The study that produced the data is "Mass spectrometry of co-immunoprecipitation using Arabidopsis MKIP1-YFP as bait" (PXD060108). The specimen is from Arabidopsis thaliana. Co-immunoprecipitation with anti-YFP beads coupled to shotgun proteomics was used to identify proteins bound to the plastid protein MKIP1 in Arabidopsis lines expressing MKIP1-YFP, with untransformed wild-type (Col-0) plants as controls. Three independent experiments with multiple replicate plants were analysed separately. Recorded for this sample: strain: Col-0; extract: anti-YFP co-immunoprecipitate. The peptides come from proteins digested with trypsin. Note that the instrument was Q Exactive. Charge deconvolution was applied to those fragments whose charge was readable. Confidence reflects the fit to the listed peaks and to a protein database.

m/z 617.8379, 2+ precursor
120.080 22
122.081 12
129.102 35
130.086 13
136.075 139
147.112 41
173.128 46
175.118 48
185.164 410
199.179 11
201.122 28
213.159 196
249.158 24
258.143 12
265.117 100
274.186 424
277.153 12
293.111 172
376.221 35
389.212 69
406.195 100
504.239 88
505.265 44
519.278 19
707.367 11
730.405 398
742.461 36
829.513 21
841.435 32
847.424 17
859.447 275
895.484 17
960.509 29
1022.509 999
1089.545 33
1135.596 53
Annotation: 136.075 is imm(Y); 175.118 is y1; 185.164 is a2; 213.159 is b2; 249.158 is internal IY-CO; 265.117 is internal YE-CO; 274.186 is y2; 277.153 is internal IY; 293.111 is internal YE; 376.221 is b3; 389.212 is y3; 406.195 is internal IYE; 504.239 is y4; 505.265 is b4; 519.278 is internal IYEL; 730.405 is y6; 841.435 is y7-H2O; 859.447 is y7; 1022.509 is y8; 1135.596 is y9
Peptide: VIYELIDDVR 0.99
Modified residues: none
Calculated mass: 1233.6605 Da
Intensity explained: 90%
Observed mass: 1233.661 Da